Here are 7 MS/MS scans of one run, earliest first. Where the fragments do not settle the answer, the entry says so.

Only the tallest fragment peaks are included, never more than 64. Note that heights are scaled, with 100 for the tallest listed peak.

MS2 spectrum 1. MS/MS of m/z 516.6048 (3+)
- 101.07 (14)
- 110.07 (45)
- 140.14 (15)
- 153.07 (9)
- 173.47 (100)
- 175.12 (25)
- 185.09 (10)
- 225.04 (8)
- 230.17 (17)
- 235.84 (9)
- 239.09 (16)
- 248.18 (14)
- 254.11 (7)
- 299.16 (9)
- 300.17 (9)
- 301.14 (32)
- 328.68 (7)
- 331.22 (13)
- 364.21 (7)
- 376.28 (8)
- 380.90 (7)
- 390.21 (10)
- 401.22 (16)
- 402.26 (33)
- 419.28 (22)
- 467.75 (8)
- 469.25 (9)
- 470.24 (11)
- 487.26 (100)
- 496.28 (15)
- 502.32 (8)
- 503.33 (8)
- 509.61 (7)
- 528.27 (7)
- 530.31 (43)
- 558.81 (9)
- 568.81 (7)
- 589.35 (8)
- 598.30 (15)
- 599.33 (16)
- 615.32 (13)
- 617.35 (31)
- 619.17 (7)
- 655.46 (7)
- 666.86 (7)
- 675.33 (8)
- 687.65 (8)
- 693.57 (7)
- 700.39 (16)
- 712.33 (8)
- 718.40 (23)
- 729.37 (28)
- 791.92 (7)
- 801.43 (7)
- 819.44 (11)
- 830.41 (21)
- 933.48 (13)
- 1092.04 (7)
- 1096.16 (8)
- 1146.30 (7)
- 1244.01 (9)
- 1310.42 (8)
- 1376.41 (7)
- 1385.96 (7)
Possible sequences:
#1 [+229.1629]-TAQSTTNQPTNR 99%
Calculated monoisotopic mass: 1546.7902 Da
Bond coverage: 10 of 11
From protein: Putative integral membrane protein (CTHT_0004140, G0RZT7)
Order not shown by the fragments: T10-N11
Interpreted peaks: y4 (487.26); b3 (530.31); b2 (402.26); b4 (617.35); y6 (729.37); y1 (175.12); b5 (718.40); y7 (830.41); intact tag (230.17); b4-H2O (599.33); b5-H2O (700.39); y5-NH3 (598.30); imm. Q (101.07); b1 (331.22); b7 (933.48); y5 (615.32); b6 (819.44); y4-NH3 (470.24); y3 (390.21); y5-H2O^2+ (299.16); y4-H2O (469.25); a3 (502.32); b6-H2O (801.43)

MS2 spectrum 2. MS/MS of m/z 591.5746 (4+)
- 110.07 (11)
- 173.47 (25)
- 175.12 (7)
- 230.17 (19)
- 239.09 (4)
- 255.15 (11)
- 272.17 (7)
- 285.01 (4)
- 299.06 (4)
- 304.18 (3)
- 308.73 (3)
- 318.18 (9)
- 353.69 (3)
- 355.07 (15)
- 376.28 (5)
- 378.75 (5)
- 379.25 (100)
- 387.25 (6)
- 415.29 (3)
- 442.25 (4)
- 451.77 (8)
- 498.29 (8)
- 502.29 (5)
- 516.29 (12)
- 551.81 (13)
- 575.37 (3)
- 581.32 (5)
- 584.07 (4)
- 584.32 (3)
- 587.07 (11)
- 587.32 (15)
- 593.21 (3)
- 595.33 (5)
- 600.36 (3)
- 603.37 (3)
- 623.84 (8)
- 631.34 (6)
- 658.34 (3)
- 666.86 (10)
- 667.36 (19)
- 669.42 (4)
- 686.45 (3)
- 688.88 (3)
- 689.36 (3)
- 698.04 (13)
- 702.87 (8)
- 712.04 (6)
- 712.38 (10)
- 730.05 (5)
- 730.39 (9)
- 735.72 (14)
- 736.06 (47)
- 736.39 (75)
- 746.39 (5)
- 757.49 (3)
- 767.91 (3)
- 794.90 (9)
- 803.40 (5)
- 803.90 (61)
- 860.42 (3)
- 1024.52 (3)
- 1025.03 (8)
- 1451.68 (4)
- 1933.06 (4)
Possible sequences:
#1 [+229.1629]-GK[+229.1629]EEEASGSASDAGK[+229.1629]PR 99%
Calculated monoisotopic mass: 2362.2697 Da
Bond coverage: 14 of 16
From protein: Putative SCP160 protein (CTHT_0044100, G0S906)
Order not shown by the fragments: G1-K2, G14-K15
Interpreted peaks: y5^2+ (379.25); b12^2+ (803.90); b9^2+ (667.36); intact tag (230.17); prec-NH3^4+ (587.32); b15^3+ (698.04); b6^2+ (551.81); b5^2+ (516.29); prec-H2O^4+ (587.07); y2-NH3 (255.15); y12^2+ (666.86); b12-H2O^2+ (794.90); b8^2+ (623.84); b4^2+ (451.77); b10^2+ (702.87); y1 (175.12); y2 (272.17); y11^2+ (631.34); b3^2+ (387.25); b11^2+ (746.39); b7^2+ (595.33); y4-NH3 (669.42); y15^2+ (860.42); y5 (757.49); int(GK[+229.1629]) (415.29); y4 (686.45); b9-H2O^2+ (658.34)

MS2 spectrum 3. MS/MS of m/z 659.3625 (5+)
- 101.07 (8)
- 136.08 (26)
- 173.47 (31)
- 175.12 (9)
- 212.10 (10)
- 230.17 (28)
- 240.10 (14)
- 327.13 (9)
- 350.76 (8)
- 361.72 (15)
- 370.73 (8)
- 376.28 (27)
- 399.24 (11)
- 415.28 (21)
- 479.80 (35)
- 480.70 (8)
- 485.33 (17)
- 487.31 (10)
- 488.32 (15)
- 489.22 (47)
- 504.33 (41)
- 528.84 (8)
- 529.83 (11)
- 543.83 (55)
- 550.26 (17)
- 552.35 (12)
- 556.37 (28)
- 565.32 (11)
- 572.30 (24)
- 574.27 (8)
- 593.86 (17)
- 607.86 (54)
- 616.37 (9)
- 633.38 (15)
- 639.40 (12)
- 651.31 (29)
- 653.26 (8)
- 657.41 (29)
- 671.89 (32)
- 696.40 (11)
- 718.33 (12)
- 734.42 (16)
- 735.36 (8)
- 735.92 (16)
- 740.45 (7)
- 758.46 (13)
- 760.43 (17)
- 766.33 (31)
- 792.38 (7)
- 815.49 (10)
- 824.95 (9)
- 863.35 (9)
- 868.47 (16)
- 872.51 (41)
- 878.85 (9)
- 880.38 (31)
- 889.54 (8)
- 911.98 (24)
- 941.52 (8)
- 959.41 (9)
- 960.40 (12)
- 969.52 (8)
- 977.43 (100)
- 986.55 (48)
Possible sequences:
#1 [+229.1629]-K[+229.1629]LEEQQQQSSEQK[+229.1629]DGQTEQK[+229.1629] 99%
Calculated monoisotopic mass: 3291.7718 Da
Bond coverage: 15 of 19
From protein: Putative chromatin structure remodeling complex protein (CTHT_0037900, G0S882)
Order not shown by the fragments: K1-L2, K13-Q16
Interpreted peaks: b5^2+ (543.83); b6^2+ (607.86); y2 (504.33); b4^2+ (479.80); b7^2+ (671.89); intact tag (230.17); y1 (376.28); y12^2+ (911.98); b3^2+ (415.28); y9^2+ (760.43); b8^2+ (735.92); y4 (734.42); y11^2+ (868.47); y3 (633.38); y8^2+ (696.40); y2-NH3 (487.31); y10^2+ (824.95); imm. Q (101.07); b2^2+ (350.76)

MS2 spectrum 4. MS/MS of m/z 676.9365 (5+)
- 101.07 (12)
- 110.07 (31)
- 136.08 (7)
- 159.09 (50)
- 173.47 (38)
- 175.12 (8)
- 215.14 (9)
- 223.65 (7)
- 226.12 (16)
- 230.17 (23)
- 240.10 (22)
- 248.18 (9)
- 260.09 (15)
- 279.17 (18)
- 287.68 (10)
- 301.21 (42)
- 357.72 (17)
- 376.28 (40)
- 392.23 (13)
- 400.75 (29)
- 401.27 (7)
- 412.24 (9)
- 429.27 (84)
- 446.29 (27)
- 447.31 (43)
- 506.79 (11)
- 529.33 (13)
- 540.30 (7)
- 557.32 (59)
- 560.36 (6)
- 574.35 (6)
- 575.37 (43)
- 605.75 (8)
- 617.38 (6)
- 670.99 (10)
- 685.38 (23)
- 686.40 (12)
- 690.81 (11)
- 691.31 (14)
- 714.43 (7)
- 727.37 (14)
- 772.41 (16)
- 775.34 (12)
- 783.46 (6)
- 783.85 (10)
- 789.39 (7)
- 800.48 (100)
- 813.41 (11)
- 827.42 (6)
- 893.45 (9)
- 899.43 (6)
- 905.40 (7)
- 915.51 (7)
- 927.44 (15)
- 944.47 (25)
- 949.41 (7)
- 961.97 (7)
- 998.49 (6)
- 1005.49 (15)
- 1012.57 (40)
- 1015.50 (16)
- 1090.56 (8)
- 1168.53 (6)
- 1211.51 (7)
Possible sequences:
#1 [+229.1629]-AQQQSGDAWGISHDQHQQHPDPQQAK[+229.1629] 99%
Calculated monoisotopic mass: 3379.6448 Da
Bond coverage: 17 of 25
From protein: Uncharacterized protein (CTHT_0040850, G0SA34)
Order not shown by the fragments: G6-D7, G10-I11, D14-H19, P22-Q23
Interpreted peaks: y5 (800.48); b2 (429.27); b3 (557.32); imm. W (159.09); y3 (575.37); y2 (447.31); b1 (301.21); y7 (1012.57); y1 (376.28); imm. H (110.07); y5^2+ (400.75); b7 (944.47); intact tag (230.17); b4 (685.38); b5 (772.41); int(PQ) (226.12); b8 (1015.50); b7-NH3 (927.44); int(SGD) (260.09); y15^2+ (1005.49); y17^3+ (727.37); y5-NH3^2+ (392.23); a3 (529.33); y4-NH3 (686.40); imm. Q (101.07); y7^2+ (506.79); y13^2+ (893.45); b2-NH3 (412.24); y6 (915.51); y14^2+ (961.97); b3-NH3 (540.30); a2 (401.27); y18^3+ (789.39); y12-NH3^2+ (827.42); y22^3+ (899.43); y5-NH3 (783.46)

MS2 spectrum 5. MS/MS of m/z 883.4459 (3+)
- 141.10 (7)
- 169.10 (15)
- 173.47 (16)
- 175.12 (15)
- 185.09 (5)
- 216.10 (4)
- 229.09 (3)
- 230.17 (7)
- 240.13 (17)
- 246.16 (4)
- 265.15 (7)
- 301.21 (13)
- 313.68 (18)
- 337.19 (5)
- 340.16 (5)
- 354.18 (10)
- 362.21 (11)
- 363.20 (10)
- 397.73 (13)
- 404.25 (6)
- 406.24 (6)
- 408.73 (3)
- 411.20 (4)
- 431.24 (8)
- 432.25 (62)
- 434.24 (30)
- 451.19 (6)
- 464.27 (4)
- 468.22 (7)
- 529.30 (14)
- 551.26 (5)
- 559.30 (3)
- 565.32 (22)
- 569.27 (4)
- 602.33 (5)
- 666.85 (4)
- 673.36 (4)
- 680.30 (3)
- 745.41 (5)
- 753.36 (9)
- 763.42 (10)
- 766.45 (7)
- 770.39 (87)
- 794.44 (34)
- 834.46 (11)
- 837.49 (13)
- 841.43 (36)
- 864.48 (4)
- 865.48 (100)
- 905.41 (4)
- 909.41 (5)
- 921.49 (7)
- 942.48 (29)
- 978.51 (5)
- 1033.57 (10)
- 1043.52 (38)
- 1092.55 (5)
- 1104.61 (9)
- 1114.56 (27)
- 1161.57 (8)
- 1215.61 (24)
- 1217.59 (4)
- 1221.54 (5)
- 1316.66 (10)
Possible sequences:
#1 [+229.1629]-AMPPPAAPAANNTTATTAPNQANAR 90%
Calculated monoisotopic mass: 2647.3339 Da
Bond coverage: 18 of 24
From protein: LisH domain-containing protein (CTHT_0047260, G0S9V0)
Order not shown by the fragments: P4-A6, P8-A9, P19-N20, A22-N23
Interpreted peaks: b7 (865.48); y7 (770.39); b2 (432.25); y10 (1043.52); y8 (841.43); b6 (794.44); int(PPPAA) (434.24); y9 (942.48); y11 (1114.56); y12 (1215.61); int(PAA) (240.13); int(PA) (169.10); y1 (175.12); b3 (529.30); b1 (301.21); a7 (837.49); int(PAAN) (354.18); b9 (1033.57); y13 (1316.66); int(PPPA) (363.20); y7-NH3 (753.36); b10 (1104.61); y4 (431.24); int(PA-CO) (141.10); a6 (766.45); int(PAANN) (468.22); intact tag (230.17); a2 (404.25); int(PNQ) (340.16); int(PPAA) (337.19); int(APNQ) (411.20); int(NT) (216.10); int(PAANNT) (569.27); y2 (246.16); int(NN) (229.09); y5 (559.30)

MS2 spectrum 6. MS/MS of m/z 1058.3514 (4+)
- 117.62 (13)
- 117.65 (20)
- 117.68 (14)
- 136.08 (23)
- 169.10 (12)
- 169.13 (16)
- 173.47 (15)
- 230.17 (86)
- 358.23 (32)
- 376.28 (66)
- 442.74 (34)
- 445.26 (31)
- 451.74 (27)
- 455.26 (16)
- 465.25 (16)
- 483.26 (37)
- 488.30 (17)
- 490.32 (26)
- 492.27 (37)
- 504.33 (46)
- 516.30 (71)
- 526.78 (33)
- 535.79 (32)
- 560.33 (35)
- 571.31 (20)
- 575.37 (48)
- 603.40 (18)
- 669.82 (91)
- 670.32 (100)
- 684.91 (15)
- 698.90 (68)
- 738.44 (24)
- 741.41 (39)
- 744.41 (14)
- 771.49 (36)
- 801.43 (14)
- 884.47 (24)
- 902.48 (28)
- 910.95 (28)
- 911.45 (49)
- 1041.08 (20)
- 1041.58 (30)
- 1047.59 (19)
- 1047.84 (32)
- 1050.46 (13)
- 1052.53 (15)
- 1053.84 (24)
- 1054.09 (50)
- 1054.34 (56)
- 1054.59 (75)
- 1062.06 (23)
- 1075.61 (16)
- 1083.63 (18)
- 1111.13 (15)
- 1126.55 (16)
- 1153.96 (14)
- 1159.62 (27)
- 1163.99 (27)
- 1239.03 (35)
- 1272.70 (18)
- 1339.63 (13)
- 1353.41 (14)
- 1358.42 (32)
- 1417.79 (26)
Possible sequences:
#1 [+229.1629]-QSAPGAPGSGK[+229.1629]PSQTTVAPIGTRPSVTSAPTNPALNK[+229.1629] 90%
Calculated monoisotopic mass: 4229.3377 Da
Bond coverage: 12 of 36
From protein: Uncharacterized protein (CTHT_0006400, G0RYE4)
Order not shown by the fragments: P4-A6, P7-K11, P12-V17, P19-A29, P30-N32, P33-A34
Interpreted peaks: intact tag (230.17); prec-NH3^4+ 13C2 (1054.59); b3 (516.30); b11^2+ (698.90); y1 (376.28); prec-NH3^4+ 13C (1054.34); prec-NH3^4+ (1054.09); b6 (741.41); y5 (771.49); y34^3+ (1239.03); b1 (358.23); b2 (445.26); b18^2+ 13C (1041.58); y31^3+ (1163.99); y2 (490.32); y26^2+ (1417.79); prec-H2O^4+ (1053.84); b18^2+ (1041.08); y3 (603.40); y8 (1083.63); a3 (488.30); y19^2+ (1075.61); y20^2+ (1111.13); b32^3+ (1153.96)

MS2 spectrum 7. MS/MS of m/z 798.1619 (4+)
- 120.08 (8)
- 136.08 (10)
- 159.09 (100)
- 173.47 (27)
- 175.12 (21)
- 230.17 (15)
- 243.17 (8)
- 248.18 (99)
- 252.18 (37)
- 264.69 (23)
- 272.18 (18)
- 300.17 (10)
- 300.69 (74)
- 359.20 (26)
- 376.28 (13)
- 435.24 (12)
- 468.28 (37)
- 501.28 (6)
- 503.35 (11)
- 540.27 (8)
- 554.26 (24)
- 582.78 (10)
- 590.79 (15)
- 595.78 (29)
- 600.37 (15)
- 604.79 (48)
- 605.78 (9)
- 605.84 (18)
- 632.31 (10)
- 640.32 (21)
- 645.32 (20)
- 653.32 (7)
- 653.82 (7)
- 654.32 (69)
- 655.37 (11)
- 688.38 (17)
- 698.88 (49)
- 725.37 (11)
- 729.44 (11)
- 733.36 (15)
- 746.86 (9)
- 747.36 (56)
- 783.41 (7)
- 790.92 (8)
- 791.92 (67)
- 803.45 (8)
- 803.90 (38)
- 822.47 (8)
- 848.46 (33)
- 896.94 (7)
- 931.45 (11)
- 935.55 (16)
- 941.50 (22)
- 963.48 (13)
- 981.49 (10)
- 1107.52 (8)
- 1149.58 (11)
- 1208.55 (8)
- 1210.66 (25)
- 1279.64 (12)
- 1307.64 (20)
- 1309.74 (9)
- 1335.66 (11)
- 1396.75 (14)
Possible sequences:
#1 [+229.1629]-SNGSGTM[+15.9949]SDVVAGVEWVATQHLENVK[+229.1629] 60%
#2 none of these 40%
Interpreted peaks: imm. W (159.09); b6 (733.36); intact tag (230.17); y1 (376.28); y21^2+ (1279.64); b5 (632.31)

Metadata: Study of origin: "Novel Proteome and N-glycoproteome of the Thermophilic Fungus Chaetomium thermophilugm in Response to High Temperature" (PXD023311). The material is from Thermochaetoides thermophila. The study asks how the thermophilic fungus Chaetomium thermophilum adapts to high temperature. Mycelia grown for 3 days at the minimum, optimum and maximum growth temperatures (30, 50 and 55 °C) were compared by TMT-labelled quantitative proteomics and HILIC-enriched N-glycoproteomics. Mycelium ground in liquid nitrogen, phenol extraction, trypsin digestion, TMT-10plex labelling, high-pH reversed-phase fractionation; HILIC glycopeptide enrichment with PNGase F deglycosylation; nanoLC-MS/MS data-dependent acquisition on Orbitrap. Recorded for this sample: strain: CGMCC 3.17990; material: mycelium; medium: CCM medium; time: 3 days growth; temperature: 30, 50 and 55 °C mixed in one TMT set; fraction: 3. Proteolysis was carried out with trypsin. Note that the data were acquired on Q Exactive Plus with HCD fragmentation.